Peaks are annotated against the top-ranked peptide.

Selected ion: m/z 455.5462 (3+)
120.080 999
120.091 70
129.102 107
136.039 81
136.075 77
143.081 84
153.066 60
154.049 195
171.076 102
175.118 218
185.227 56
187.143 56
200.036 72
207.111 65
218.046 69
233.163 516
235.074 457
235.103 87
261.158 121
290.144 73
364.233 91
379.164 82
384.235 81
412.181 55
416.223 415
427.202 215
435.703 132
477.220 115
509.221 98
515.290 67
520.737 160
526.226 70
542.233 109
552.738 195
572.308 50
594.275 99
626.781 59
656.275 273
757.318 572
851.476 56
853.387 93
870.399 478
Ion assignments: 120.080 Imm-F, 175.118 y1, 233.163 a2, 235.074 internal SM(ox), 261.158 b2, 290.144 y2, 379.164 y6(2+), 427.202 y3, 435.703 y7(2+), 477.220 b4-H2O, 509.221 y8(2+), 520.737 y9-CH4SO(2+), 542.233 y4, 552.738 y9(2+), 656.275 y5, 757.318 y6, 870.399 y7
Candidate: LFSM(ox)ITNDHDR (prob. 0.99)
Mods: oxidation on M4
Molecular formula: C57H89N17O20S
Matched intensity: 68%
Bond coverage: 9 of 10
Residues whose order the peaks leave open: L1-F2

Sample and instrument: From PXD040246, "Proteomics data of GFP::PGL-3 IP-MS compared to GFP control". The specimen is from Caenorhabditis elegans. The sample: material: embryos; treatment: heat stress (26 °C); extract: GFP-Trap immunoprecipitation. Digestion enzyme: trypsin. Precursors were fragmented using HCD; instrument: Orbitrap Exploris 480.